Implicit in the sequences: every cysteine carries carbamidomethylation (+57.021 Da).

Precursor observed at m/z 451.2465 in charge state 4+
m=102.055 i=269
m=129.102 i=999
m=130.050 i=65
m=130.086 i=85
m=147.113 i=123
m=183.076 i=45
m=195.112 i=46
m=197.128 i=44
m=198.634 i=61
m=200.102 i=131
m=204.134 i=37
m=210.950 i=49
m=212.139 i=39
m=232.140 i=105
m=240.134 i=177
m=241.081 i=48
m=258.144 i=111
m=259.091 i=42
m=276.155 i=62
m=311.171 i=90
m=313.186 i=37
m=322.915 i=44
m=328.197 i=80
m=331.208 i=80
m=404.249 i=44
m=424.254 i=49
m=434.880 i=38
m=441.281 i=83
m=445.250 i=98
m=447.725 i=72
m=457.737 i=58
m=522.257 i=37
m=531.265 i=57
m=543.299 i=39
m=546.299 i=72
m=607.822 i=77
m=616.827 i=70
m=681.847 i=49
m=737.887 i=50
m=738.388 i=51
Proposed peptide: KAQIEEEKKNAEKEK [very strong]
Chemical formula: C76H132N22O28
Precursor mass error: -0.7 ppm
Backbone bonds with an ion: 6 of 14
Protein: N-alpha-acetyltransferase 15, NatA auxiliary subunit (NAA15, Q9BXJ9)
Protein positions: 605-619
Protein's organism: Homo sapiens
Precursor neutral mass: 1800.957 Da
Marked peaks:
102.06  imm. E
129.10  y1-18
130.09  y1-17
147.11  y1
212.14  b4-18^2+
258.14  y2-18
276.16  y2
311.17  b3-17
313.19  internal AQI
328.20  b3
404.25  y3
424.25  b4-17
441.28  b4
543.30  y9-18^2+
607.82  y10-18^2+
616.83  y10^2+
737.89  y12^2+
738.39  y12^2+ 13C

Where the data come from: The specimen is from Homo sapiens. The sample: method: strong cation exchange fractionation; extract: strong cation exchange peptide fraction; fraction: SCX fraction 5. Peptides were generated by digestion with trypsin. How were the ions fragmented? By HCD.